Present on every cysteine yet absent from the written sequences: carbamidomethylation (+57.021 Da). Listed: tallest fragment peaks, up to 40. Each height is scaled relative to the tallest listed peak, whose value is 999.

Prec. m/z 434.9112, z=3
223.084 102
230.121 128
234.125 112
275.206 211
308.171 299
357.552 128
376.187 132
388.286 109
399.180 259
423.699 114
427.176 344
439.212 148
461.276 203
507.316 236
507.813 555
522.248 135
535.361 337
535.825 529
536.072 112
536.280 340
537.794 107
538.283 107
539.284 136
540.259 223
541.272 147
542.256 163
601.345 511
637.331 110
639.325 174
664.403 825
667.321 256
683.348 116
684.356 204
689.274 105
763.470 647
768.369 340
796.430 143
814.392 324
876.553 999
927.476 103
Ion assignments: 275.21 is y2; 388.29 is y3; 535.36 is y4; 664.40 is y5; 763.47 is y6; 876.55 is y7; 507.32 is y8^2; 535.83 is y9^2; 357.55 is y9^3; 601.35 is y10^2; 427.18 is b4; 540.26 is b5; 639.33 is b6; 768.37 is b7; 522.25 is b5-H2O; 399.18 is a4; 308.17 is int(GHI); 376.19 is int(VEF); 439.21 is int(MGHI)
Best candidate: TMGHIVEFLKK - very strong
Mass error: -3.7 ppm | Backbone bonds with an ion: 9 of 10 | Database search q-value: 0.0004 | Neutral mass: 1301.712 Da | Order taken from the database: none

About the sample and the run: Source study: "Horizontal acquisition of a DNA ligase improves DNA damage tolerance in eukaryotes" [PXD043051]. Organism: Adineta vaga. Conditions of this sample: material: whole animal soluble protein extract. Proteins were proteolysed with trypsin. The instrument used was timsTOF Pro.